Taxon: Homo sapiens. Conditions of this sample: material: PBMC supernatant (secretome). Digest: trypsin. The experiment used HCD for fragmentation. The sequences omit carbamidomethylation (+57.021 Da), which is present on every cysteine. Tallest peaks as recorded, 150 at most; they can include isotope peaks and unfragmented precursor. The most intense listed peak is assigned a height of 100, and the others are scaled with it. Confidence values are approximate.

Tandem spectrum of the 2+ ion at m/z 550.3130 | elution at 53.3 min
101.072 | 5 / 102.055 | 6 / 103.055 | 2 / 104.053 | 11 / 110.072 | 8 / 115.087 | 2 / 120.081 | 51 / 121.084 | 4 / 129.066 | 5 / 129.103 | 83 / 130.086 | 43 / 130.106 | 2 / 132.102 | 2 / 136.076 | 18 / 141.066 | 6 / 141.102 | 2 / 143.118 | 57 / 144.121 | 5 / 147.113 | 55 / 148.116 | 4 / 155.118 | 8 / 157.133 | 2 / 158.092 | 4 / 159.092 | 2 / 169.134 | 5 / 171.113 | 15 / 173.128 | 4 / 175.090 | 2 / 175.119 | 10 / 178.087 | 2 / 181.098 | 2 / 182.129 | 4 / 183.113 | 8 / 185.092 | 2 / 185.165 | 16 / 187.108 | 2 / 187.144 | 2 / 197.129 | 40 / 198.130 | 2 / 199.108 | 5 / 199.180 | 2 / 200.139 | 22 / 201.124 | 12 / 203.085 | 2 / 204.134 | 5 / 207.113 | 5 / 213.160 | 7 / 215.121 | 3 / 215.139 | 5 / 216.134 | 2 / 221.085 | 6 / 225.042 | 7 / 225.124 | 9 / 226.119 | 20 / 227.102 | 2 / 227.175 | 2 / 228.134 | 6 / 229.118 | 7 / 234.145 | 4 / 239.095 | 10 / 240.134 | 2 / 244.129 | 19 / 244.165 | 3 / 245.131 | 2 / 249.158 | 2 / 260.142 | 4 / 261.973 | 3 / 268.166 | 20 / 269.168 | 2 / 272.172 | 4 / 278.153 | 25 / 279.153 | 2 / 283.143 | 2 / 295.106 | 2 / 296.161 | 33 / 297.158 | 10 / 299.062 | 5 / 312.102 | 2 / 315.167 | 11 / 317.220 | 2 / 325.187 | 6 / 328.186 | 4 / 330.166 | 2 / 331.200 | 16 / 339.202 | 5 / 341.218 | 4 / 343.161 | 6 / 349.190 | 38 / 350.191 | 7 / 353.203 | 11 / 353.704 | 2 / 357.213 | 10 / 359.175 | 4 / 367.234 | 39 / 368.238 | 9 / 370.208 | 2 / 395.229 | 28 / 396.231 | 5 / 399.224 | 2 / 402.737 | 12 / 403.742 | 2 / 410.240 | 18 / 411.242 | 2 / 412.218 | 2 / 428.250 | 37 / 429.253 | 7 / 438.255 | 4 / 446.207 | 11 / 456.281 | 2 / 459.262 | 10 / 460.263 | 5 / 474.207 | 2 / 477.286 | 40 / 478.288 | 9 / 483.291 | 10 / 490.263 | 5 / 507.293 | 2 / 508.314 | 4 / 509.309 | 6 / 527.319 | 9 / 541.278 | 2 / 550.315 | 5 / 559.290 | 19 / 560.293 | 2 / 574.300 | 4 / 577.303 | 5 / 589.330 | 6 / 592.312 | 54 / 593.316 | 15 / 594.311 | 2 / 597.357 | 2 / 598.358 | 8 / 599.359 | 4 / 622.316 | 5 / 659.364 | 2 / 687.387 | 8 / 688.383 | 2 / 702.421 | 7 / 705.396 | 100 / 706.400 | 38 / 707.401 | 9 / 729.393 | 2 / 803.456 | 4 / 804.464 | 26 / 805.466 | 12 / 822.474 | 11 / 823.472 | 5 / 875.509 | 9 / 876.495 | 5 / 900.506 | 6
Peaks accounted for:
- 101.072: immonium Q
- 104.053: immonium M
- 129.103: y_1-H2O
- 130.086: y_1-NH3
- 130.106: y_1-H2O isotope
- 143.118: internal AV-CO
- 144.121: internal AV-CO isotope
- 147.113: y_1
- 148.116: y_1 isotope
- 171.113: internal AV
- 175.090: internal AM-CO
- 185.165: internal VL-CO
- 197.129: a_2
- 198.130: a_2 isotope
- 200.139: internal KA
- 201.124: internal LD-CO
- 203.085: internal AM
- 207.113: b_2-H2O
- 213.160: internal VL
- 216.134: internal DK-CO
- 225.124: b_2
- 229.118: internal LD
- 244.129: internal DK
- 245.131: internal DK isotope
- 260.142: y_2-H2O
- 268.166: a_3
- 269.168: a_3 isotope
- 278.153: y_2
- 296.161: b_3
- 315.167: internal DKA
- 328.186: internal VLD
- 349.190: y_3
- 350.191: y_3 isotope
- 353.203: y_6^2
- 353.704: y_6^2 isotope
- 357.213: internal LDK
- 367.234: a_4
- 368.238: a_4 isotope
- 395.229: b_4
- 396.231: b_4 isotope
- 399.224: internal AVLD
- 402.737: y_7^2
- 428.250: internal LDKA
- 429.253: internal LDKA isotope
- 438.255: y_8^2
- 446.207: internal DKAM
- 456.281: internal VLDK
- 477.286: y_4
- 478.288: y_4 isotope
- 508.314: b_5
- 550.315: precursor^2
- 574.300: y_5-H2O
- 592.312: y_5
- 593.316: y_5 isotope
- 687.387: y_6-H2O
- 705.396: y_6
- 706.400: y_6 isotope
- 707.401: y_6 2nd isotope
- 804.464: y_7
- 805.466: y_7 isotope
- 822.474: b_8
- 823.472: b_8 isotope
- 875.509: y_8
Proposed peptides:
1. (-17.03)-QLAVLDKAMK: 99%
Intensity explained: 70%; Taxon: Homo sapiens; Stretches of unproven order: Q1-L2